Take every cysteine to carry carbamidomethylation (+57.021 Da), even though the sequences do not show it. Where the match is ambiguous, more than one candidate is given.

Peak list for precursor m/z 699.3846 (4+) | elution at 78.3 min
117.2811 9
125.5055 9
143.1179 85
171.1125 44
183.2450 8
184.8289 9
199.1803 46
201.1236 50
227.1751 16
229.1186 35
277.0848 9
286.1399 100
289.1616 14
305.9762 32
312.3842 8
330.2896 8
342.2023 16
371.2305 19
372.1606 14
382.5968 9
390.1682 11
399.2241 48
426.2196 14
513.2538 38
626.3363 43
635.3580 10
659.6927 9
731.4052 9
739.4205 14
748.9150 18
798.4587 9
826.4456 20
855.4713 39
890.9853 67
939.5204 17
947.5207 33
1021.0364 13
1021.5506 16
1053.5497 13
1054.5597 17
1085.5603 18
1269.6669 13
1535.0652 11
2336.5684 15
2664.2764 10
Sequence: GIDIIIEM(+15.99)LANVNLSKDLSLLSHGGR
Posterior probability: 99%
Lower-ranked matches: none
Modifications: oxidation on M8; Molecular formula: C121H208N34O39S; Calculated mass: 2793.5059 Da; Error: +1.2 ppm; Explained intensity: 84%; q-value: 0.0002; Measured neutral mass: 2793.509 Da; Order taken from the database: G1-I2, N13-L14, S15-K16, G24-R26
Labelled peaks: 289.1616 = y3, 426.2196 = y4, 513.2538 = y5, 626.3363 = y6, 739.4205 = y7, 826.4456 = y8, 939.5204 = y9, 1054.5597 = y10, 1269.6669 = y12, 635.3580 = y12^2, 748.9150 = y14^2, 798.4587 = y15^2, 855.4713 = y16^2, 890.9853 = y17^2, 947.5207 = y18^2, 1021.0364 = y19^2, 1085.5603 = y20^2, 171.1125 = b2, 286.1399 = b3, 399.2241 = b4, 143.1179 = a2, 371.2305 = a4, 199.1803 = int(II-CO), 201.1236 = int(LS), 227.1751 = int(II), 229.1186 = int(ID), 277.0848 = int(EM(+15.99)), 342.2023 = int(IDI), 372.1606 = int(IEM(+15.99)-H2O), 390.1682 = int(IEM(+15.99))

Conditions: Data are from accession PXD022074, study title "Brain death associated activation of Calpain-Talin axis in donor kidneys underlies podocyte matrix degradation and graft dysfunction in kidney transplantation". The biological material was derived from Homo sapiens. Sample details: run type: fraction series; material: kidney cortex biopsy, pooled; fraction: gel slice 16. Proteins were subjected to digestion with trypsin. The data come from Q Exactive HF.